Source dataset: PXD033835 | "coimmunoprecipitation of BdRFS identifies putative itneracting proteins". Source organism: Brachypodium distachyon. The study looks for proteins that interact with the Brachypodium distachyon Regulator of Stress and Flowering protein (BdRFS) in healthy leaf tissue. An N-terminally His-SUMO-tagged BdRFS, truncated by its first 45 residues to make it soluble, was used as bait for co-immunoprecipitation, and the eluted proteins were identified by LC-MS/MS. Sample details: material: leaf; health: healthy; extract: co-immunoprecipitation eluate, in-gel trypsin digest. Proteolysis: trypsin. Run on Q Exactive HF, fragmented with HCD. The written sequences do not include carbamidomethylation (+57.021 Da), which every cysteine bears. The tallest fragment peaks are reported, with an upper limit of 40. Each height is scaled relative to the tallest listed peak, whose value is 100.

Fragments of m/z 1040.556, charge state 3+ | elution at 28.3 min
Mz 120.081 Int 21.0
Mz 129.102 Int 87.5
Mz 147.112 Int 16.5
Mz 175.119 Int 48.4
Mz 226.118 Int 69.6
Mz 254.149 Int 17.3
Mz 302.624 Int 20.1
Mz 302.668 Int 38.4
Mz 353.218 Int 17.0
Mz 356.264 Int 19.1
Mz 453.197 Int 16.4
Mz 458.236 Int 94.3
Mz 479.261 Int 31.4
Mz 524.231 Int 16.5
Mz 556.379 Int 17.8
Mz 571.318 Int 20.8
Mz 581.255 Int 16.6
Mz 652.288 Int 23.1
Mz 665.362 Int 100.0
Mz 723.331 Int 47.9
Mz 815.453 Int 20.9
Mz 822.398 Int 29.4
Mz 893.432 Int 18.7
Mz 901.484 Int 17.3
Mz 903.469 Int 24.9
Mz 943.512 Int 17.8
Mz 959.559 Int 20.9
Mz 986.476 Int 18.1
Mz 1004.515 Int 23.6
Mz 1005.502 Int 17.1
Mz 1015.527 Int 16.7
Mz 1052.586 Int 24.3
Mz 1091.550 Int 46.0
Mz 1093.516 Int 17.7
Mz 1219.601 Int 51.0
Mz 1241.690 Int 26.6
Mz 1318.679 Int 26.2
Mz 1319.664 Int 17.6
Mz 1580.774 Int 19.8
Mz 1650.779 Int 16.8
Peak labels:
175.12,y1
458.24,y4
571.32,y5
903.47,y8
1004.52,y9
1091.55,y10
1219.60,y11
1318.68,y12
129.10,b2++
356.26,b3
556.38,b5
959.56,b8
901.48,b15++
226.12,internal-QP
353.22,internal-ALPA
120.08,immonium F
Matches:
  KKVTVFQQPHYLANFVQSTFNALPADR	probable, 90%
Modified residues: none | Molecular formula: C144H219N39O39 | Calculated mass: 3118.6352 Da | Bond coverage: 12 of 26 | Protein: phosphoglucomutase (alpha-D-glucose-1,6-bisphosphate-dependent) (LOC100841901, A0A0Q3JNU4) | Position in protein: 91-117 | Taxon: Brachypodium distachyon | Observed mass: 3118.646 Da | Order not fixed by the main ion series: T4-V5, F6-Q8, P9-F15, F20-A22, P24-D26